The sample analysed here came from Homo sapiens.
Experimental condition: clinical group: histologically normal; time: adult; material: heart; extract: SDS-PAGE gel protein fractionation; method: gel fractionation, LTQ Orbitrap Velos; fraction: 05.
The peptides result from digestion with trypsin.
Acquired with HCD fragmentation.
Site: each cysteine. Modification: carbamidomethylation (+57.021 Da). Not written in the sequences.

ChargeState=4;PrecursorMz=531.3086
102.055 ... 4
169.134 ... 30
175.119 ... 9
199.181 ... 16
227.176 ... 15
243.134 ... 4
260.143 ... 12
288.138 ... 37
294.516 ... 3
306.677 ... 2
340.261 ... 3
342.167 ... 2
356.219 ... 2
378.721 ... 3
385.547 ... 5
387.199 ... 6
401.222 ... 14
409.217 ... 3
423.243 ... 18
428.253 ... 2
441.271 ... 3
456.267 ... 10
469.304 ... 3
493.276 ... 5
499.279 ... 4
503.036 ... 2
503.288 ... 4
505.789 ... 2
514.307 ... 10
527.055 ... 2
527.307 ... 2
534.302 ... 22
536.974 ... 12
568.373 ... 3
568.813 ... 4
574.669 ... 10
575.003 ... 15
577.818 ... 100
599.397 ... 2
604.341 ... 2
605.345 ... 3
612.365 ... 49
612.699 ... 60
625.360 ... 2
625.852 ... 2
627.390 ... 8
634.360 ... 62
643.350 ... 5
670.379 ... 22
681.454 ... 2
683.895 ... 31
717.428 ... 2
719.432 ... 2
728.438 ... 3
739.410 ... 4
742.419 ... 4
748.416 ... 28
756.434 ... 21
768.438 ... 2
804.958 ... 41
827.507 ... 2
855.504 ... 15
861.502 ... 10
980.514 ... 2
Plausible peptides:
1. (carb)-LMLLLEVISGERLPKPDR (near certain)
Modifications: carbamylation on the N-terminus
Share of listed intensity explained: 87%
Protein: Alpha-actinin-2 (ACTN2, P35609)
Protein's organism: Homo sapiens
Order not fixed by the main ion series: L1-M2, R12-L13, P14-K15, P16-D17
What each peak is: 102.055 [immonium E] | 175.119 [y1] | 199.181 [int LL-28] | 227.176 [int LL] | 243.134 [int LE] | 260.143 [a2] | 288.138 [b2] | 294.516 [y7(3+)] | 306.677 [y5(2+)] | 340.261 [int LLL] | 356.219 [int LLE] | 385.547 [y10(3+)] | 387.199 [y3] | 401.222 [b3] | 423.243 [y11(3+)] | 441.271 [y7(2+)] | 456.267 [y12(3+)] | 469.304 [int LLLE] | 499.279 [y13(3+)] | 505.789 [y8(2+)] | 514.307 [b4] | 527.055 [precursor-17(4+)] | 527.307 [precursor-17(4+) isotope] | 534.302 [y9(2+)] | 536.974 [y14(3+)] | 568.813 [y10-18(2+)] | 574.669 [y15(3+)] | 575.003 [y15(3+) isotope] | 577.818 [y10(2+)] | 599.397 [a5] | 612.365 [y16(3+)] | 612.699 [y16(3+) isotope] | 625.360 [y11-18(2+)] | 625.852 [y11-17(2+)] | 627.390 [b5] | 634.360 [y11(2+)] | 683.895 [y12(2+)] | 728.438 [a6] | 739.410 [y13-18(2+)] | 748.416 [y13(2+)] | 756.434 [b6] | 804.958 [y14(2+)] | 827.507 [a7] | 855.504 [b7] | 861.502 [y15(2+)]